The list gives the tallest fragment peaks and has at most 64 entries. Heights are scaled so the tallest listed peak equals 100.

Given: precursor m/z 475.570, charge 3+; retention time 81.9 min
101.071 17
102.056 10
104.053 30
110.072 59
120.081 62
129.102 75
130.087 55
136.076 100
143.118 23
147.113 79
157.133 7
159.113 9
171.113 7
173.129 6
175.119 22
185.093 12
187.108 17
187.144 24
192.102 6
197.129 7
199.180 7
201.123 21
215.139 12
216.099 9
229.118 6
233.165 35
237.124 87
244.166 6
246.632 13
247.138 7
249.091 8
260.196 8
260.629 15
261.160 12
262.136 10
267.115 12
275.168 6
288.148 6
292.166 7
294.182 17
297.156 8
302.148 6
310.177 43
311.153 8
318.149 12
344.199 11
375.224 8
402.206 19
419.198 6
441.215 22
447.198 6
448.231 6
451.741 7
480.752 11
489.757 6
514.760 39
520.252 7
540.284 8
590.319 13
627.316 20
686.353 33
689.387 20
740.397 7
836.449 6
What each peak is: 147.11 is y1 +K | 310.18 is y2 +Y | 441.22 is y3 +M | 540.28 is y4 +V | 627.32 is y5 +S | 740.40 is y6 +L | 489.76 is y8^2+ +HT | 447.20 is b4 | 129.10 is y1-18 | 130.09 is y1-17 | 292.17 is y2-18 | 262.14 is y4-17^2+ | 480.75 is y8-18^2+ | 520.25 is b5-64 | 249.09 is a2 | 419.20 is a4 | 318.15 is internal SVM | 102.06 is E immonium | 104.05 is M immonium | 110.07 is H immonium | 136.08 is Y immonium
Peptide call: M[Oxidation]EGIHTLSVMYK
Estimated probability: 0.99
Lower-ranked matches: none
Mods: oxidation on M1 | Molecular formula: C62H101N15O19S2 | Bond coverage: 7 of 11 | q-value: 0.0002 | Source protein: Calponin-homology (CH) domain-containing protein (fln-1, U4PBJ9) | Organism: Caenorhabditis elegans | Neutral mass: 1423.688 Da

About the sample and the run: The study's record names Caenorhabditis elegans and Homo sapiens. Enzyme used for proteolysis: trypsin. Fragment spectra were generated by HCD and measured on Q Exactive HF.